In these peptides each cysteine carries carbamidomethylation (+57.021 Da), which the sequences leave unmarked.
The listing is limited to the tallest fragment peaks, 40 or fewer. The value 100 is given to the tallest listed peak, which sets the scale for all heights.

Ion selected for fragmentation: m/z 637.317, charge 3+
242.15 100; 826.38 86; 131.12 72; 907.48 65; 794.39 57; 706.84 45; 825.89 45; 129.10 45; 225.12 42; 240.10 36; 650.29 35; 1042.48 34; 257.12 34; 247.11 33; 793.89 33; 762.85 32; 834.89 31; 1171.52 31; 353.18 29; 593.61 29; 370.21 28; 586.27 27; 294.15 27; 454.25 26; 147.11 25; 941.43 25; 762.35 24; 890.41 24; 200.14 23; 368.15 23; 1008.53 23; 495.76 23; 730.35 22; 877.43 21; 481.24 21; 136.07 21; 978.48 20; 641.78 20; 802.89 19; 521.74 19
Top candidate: LQQQLQETGFKGEEM[Oxidation]K
Est. probability: 99%
Other candidates: -
Mods: oxidation on M15
Calculated mass: 1908.9251 Da
Intensity explained: 65%
Bond coverage: 9 of 15
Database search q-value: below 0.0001
Observed mass: 1908.929 Da
Peak annotations:
- 147.11: y1
- 294.15: y2
- 941.43: y8
- 1042.48: y9
- 521.74: y9^2
- 1171.52: y10
- 586.27: y10^2
- 650.29: y11^2
- 706.84: y12^2
- 834.89: y14^2
- 242.15: b2
- 370.21: b3
- 129.10: y1-H2O
- 877.43: y8-CH4SO
- 978.48: y9-CH4SO
- 641.78: y11-NH3^2
- 762.35: y13-NH3^2
- 802.89: y14-CH4SO^2
- 825.89: y14-H2O^2
- 826.38: y14-NH3^2
- 890.41: y15-NH3^2
- 225.12: b2-NH3
- 353.18: b3-NH3
- 481.24: b4-NH3
- 257.12: int. QQ
- 762.85: y13-NH3^2 isotope

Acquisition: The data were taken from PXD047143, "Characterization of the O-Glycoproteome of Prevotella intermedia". The specimen is from Prevotella intermedia ATCC 25611 = DSM 20706. Experimental condition: strain: ATCC 25611. Enzymatic digestion was performed using trypsin. The experiment used Orbitrap Fusion Lumos as its mass spectrometer.